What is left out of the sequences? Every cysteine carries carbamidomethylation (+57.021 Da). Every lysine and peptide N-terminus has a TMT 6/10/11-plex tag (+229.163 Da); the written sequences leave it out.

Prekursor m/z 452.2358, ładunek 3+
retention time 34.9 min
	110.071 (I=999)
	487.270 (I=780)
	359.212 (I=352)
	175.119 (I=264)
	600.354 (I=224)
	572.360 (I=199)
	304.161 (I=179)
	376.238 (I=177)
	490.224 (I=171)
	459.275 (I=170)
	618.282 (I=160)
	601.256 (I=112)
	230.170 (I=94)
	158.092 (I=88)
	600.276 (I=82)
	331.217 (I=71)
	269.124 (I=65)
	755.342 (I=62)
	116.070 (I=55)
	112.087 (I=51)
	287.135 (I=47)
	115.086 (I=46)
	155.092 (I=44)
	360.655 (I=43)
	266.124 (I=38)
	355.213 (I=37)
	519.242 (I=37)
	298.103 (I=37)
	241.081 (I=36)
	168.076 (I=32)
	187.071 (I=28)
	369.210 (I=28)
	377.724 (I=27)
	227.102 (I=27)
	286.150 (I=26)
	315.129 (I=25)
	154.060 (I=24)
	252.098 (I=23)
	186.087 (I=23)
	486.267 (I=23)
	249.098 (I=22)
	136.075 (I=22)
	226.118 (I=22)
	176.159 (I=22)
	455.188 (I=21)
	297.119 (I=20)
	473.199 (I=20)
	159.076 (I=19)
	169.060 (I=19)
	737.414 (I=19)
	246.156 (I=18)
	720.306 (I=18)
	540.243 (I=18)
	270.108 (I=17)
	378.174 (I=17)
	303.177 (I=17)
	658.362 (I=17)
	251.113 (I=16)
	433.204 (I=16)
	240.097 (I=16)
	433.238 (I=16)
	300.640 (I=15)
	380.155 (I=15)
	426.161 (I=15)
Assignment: EQIHQGEER
How sure: near certain, 99%
Close rivals: none found
Precursor mass error: +1.2 ppm
Matched intensity: 81%
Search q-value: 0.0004
Organism: Homo sapiens
Interpreted peaks: 175.12: y1 | 304.16: y2 | 433.20: y3 | 490.22: y4 | 618.28: y5 | 755.34: y6 | 378.17: y6++ | 359.21: b1 | 487.27: b2 | 600.35: b3 | 737.41: b4 | 369.21: b4++ | 433.24: b5++ | 158.09: y1-NH3 | 286.15: y2-H2O | 287.14: y2-NH3 | 473.20: y4-NH3 | 600.28: y5-H2O | 601.26: y5-NH3 | 300.64: y5-H2O++ | 331.22: a1 | 459.28: a2 | 572.36: a3 | 159.08: int(GE-CO) | 169.06: int(GE-H2O) | 186.09: int(QG) | 187.07: int(GE) | 266.12: int(HQ) | 297.12: int(QGE-H2O) | 315.13: int(QGE) | 110.07: immonium H | 112.09: immonium R-NH3 | 230.17: intact tag

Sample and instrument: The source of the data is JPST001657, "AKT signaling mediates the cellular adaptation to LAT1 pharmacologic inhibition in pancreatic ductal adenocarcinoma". Sample source (organism): Homo sapiens. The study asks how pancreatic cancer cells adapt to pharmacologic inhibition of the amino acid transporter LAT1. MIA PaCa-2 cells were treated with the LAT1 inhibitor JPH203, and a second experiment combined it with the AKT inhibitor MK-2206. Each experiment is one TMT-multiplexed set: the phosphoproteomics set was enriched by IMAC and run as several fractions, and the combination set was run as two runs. Experimental condition: strain: MIA PaCa-2; material: cells. Proteolysis: trypsin. Tandem mass spectra were obtained on Q Exactive.